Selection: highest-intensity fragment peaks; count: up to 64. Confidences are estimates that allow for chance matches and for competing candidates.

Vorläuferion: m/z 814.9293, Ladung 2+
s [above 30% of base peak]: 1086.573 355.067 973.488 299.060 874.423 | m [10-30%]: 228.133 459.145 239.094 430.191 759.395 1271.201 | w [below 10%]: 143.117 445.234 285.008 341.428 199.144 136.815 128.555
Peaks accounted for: 759.395 (y8) | 874.423 (y9 +D) | 973.488 (y10 +V) | 1086.573 (y11 +L) | 430.191 (b4) | 228.133 (IN internal)
Proposed peptide: DSINILVDGQDAAVAK
Confidence: 90%
Could also be: none
Mods: none
Elemental formula: C69H117N19O26
Precursor mass error: +1.4 ppm
Share of listed intensity explained: 53%
Bonds covered: 5 of 15
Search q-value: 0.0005

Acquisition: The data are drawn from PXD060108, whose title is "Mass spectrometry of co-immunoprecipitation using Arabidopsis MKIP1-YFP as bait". Material from Arabidopsis thaliana was analysed. The sample: strain: Col-0; extract: anti-YFP co-immunoprecipitate. Protein digestion was performed with trypsin. Acquired on Q Exactive. Note that fragments of known charge are reported as if singly charged.